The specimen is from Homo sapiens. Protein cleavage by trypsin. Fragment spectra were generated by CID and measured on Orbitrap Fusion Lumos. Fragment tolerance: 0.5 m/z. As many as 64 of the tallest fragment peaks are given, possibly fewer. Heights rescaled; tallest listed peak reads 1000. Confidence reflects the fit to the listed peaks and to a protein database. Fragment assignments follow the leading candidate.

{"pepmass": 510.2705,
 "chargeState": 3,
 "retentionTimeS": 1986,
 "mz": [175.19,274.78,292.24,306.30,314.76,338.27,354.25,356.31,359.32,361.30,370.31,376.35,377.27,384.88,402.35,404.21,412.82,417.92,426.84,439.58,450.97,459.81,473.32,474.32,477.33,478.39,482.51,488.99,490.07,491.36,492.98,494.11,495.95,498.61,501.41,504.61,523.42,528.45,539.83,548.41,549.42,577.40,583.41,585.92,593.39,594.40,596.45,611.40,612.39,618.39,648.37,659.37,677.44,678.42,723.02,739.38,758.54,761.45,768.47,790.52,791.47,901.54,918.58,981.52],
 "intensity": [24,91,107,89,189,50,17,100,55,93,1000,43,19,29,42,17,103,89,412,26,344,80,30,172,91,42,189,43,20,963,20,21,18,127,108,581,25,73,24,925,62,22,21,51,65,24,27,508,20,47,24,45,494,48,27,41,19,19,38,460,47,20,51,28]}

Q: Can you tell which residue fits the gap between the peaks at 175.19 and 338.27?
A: Measured gap 163.08 versus residue mass 163.06: a match to tyrosine (Y).

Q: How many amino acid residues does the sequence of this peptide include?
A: 10 residues long.

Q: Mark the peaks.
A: 175.19 = y1 +R, 338.27 = y2 +Y, 548.41 = y4 +PI, 274.78 = y4^2, 677.44 = y5 +E, 790.52 = y6 +L, 918.58 = y7 +Q, 459.81 = y7^2, 528.45 = y8^2 +H, 585.92 = y9^2 +D, 359.32 = b1 +(tmt)-E, 474.32 = b2 +D, 611.40 = b3 +H, 306.30 = b3^2, 739.38 = b4 +Q, 370.31 = b4^2, 426.84 = b5^2 +L, 981.52 = b6 +E, 491.36 = b6^2, 539.83 = b7^2 +P, 596.45 = b8^2 +I, 901.54 = y7-17, 450.97 = y7-18^2, 593.39 = b3-18, 361.30 = b4-18^2, 417.92 = b5-18^2, 482.51 = b6-18^2, 583.41 = a3, 504.61 = precursor-18^3, 549.42 = y4 isotope, 594.40 = b3-18 isotope, 612.39 = b3 isotope, 678.42 = y5 isotope, 791.47 = y6 isotope

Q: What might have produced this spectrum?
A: (tmt)-EDHQLEPIYR
ID confidence: 0.99

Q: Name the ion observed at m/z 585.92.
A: At m/z 585.92 the ion is y9^2, which denotes the last 9 residues (DHQLEPIYR), charge 2+.